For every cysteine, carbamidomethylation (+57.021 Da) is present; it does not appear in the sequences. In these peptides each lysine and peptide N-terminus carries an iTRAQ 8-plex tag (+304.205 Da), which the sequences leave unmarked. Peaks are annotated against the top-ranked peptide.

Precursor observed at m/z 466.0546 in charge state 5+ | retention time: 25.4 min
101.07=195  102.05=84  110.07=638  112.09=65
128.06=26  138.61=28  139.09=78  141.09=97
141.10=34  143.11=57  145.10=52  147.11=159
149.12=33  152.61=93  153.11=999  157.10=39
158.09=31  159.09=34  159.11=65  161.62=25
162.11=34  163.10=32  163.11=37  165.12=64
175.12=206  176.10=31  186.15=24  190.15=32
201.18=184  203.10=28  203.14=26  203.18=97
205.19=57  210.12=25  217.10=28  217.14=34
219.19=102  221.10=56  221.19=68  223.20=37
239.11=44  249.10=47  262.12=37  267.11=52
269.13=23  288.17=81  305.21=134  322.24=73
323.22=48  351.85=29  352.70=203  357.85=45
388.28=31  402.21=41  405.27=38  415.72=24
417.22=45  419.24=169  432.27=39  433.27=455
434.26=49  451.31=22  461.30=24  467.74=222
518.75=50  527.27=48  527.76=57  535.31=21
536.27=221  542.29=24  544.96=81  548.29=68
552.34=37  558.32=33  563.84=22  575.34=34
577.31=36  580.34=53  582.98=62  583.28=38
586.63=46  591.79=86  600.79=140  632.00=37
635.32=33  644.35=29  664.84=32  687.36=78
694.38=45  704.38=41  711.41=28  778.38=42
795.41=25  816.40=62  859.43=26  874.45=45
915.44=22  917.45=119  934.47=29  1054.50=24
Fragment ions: 175.12 (y1 +R), 419.24 (y3 +PF), 210.12 (y3(2+)), 575.34 (y4 +R), 288.17 (y4(2+)), 704.38 (y5 +E), 352.70 (y5(2+)), 417.22 (y6(2+) +E), 934.47 (y7 +T), 467.74 (y7(2+)), 536.27 (y8(2+) +H), 357.85 (y8(3+)), 600.79 (y9(2+) +E), 544.96 (y10(3+) +K), 582.98 (y11(3+) +N), 632.00 (y12(3+) +F), 433.27 (b1 +Q), 580.34 (b2 +F), 694.38 (b3 +N), 563.84 (b4(2+) +K), 158.09 (y1-NH3), 402.21 (y3-NH3), 558.32 (y4-NH3), 687.36 (y5-NH3), 816.40 (y6-NH3), 917.45 (y7-NH3), 1054.50 (y8-NH3), 527.27 (y8-H2O(2+)), 527.76 (y8-NH3(2+)), 591.79 (y9-H2O(2+)), 405.27 (a1), 552.34 (a2), 221.10 (internal-HT-H2O), 239.11 (internal-HT), 249.10 (internal-EH-H2O), 262.12 (internal-FN), 267.11 (internal-EH), 101.07 (Imm-Q), 102.05 (Imm-E), 110.07 (Imm-H), 112.09 (Imm-R-NH3)
Peptide matches:
  QFNKEHTEERPFR - high
Elemental formula: C89[13C]14H160N30[15N]2O29 | Precursor mass error: -3.1 ppm | Matched intensity: 52% | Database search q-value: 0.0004 | Measured neutral mass: 2325.237 Da

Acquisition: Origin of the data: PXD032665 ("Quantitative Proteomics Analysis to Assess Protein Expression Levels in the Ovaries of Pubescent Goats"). The sample was prepared from Capra hircus. Sample conditions: strain: Anhui white goat; material: ovary; itraq mix: prepubertal and pubertal ovaries. The proteins underwent trypsin digestion. Run on Q Exactive HF.